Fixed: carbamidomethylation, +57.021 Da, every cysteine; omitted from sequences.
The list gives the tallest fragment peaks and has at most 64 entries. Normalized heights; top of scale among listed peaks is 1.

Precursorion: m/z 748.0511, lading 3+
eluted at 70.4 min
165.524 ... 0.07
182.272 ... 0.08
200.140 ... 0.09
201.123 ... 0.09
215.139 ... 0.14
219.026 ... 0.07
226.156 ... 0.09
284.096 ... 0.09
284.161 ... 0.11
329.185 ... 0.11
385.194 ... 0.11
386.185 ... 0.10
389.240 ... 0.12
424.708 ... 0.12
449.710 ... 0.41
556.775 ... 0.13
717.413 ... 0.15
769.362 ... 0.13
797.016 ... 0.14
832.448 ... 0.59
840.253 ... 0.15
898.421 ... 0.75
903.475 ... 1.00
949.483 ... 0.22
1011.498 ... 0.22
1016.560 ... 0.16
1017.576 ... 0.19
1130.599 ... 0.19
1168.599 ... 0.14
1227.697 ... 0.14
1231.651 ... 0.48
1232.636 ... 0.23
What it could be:
1. CPKPSAQEITNLADSLQLEK: 0.99
PTMs: only the fixed ones
Precursor error: +0.2 ppm
Explained intensity: 73%
Bonds covered: 10 of 19
Species: Homo sapiens
Precursor neutral mass: 2241.131 Da
Peak identities: internal-SL (201.123), internal-IT (215.139), internal-PK (226.156), internal-ITN (329.185), b(7)++ (385.194), b(3) (386.185), y(3) (389.240), b(8)++ (449.710), b(10)++ (556.775), y(6) (717.413), b(7) (769.362), y(7) (832.448), b(8) (898.421), y(8) (903.475), b(9) (1011.498), y(9) (1016.560), y(10) (1130.599), y(11) (1231.651)

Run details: The sample was prepared from Homo sapiens. Conditions of this sample: strain: U2OS; extract: His10-SUMO-2 conjugate purification (denaturing). The protein sample was treated with trypsin for digestion. Frag. method: HCD.